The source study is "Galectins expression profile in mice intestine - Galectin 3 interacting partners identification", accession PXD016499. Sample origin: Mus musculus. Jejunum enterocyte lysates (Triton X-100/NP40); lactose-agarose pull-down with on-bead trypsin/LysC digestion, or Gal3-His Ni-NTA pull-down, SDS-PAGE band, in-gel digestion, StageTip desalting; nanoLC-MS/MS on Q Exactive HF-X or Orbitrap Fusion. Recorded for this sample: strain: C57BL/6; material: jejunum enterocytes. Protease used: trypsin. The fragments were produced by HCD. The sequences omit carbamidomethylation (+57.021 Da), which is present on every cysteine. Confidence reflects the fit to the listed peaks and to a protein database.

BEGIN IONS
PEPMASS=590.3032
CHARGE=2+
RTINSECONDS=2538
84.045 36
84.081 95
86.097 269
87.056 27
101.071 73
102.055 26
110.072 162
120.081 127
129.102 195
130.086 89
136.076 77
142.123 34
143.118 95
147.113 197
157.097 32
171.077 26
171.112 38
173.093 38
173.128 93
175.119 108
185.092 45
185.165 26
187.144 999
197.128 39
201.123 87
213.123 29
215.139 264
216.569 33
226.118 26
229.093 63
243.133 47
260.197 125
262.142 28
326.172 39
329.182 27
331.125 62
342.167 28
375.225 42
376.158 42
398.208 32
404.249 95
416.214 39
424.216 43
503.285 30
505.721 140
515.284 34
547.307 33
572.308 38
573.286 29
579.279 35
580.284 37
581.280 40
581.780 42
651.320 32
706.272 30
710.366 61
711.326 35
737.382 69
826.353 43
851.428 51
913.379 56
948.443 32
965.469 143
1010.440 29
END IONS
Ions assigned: 147.113 [y1 +K], 260.197 [y2 +I], 375.225 [y3 +D], 503.285 [y4 +Q], 737.382 [y6 +FS], 851.428 [y7 +N], 965.469 [y8 +N], 215.139 [b2 +TI], 329.182 [b3 +N], 129.102 [y1-H2O], 130.086 [y1-NH3], 572.308 [y5-H2O], 573.286 [y5-NH3], 948.443 [y8-NH3], 197.128 [b2-H2O], 187.144 [a2], 229.093 [NN internal], 331.125 [SQD internal], 84.045 [imm. Q-NH3], 84.081 [imm. K-NH3], 86.097 [imm. L/I], 87.056 [imm. N], 101.071 [imm. Q], 120.081 [imm. F]
Top hit: TINNFSQDIK
Confidence: confident, 99%
Mods: none
Calculated mass: 1178.5932 Da
Cleavages seen: 7 of 9
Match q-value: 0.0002
From protein: Plastin-1 (Pls1, Q3V0K9)
Residues: 287-296
Taxon: Mus musculus
Order not shown by the fragments: T1-I2, F5-S6